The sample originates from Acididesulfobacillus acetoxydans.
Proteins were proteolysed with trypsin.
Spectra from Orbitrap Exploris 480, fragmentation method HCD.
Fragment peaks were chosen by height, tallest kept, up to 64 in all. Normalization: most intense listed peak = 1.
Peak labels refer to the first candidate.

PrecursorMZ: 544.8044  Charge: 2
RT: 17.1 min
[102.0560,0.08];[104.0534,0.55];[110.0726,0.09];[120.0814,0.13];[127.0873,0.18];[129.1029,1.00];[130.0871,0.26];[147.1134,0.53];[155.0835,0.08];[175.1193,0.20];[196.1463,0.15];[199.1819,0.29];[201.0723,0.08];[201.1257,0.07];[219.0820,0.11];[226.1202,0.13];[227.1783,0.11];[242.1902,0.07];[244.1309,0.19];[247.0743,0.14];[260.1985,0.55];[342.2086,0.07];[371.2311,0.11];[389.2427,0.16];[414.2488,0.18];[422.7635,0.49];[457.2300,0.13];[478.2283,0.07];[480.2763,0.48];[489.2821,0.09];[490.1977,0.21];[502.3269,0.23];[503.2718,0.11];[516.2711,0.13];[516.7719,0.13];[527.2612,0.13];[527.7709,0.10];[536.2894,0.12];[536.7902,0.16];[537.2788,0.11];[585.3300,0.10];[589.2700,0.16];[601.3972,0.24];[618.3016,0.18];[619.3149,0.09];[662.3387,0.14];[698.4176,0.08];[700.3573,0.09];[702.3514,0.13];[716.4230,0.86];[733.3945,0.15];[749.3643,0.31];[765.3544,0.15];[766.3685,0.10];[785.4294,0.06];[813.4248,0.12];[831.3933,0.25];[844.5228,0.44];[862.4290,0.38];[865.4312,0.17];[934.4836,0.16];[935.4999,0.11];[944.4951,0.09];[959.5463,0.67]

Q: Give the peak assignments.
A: y1 +R 175.1193 | y4 +SES 478.2283 | y6 +AL 662.3387 | y7 +A 733.3945 | y8 +E 862.4290 | b2 +LI 227.1783 | b7 698.4176 | b5-H2O 480.2763 | a2 199.1819 | precursor-NH3 2+ 536.2894 | imm. E 102.0560

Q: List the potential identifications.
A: LIEAALSESR 99%
Further peaks fit a co-eluting peptide: MDKDVLELK (2+), giving y1 147.1134 | b2 247.0743 | y2 260.1985 | y3 389.2427 | b4 490.1977 | y4 502.3269 | b5 589.2700 | y5 601.3972 | b6 702.3514 | y6 716.4230 | b7 831.3933 | y7 844.5228 | y8 959.5463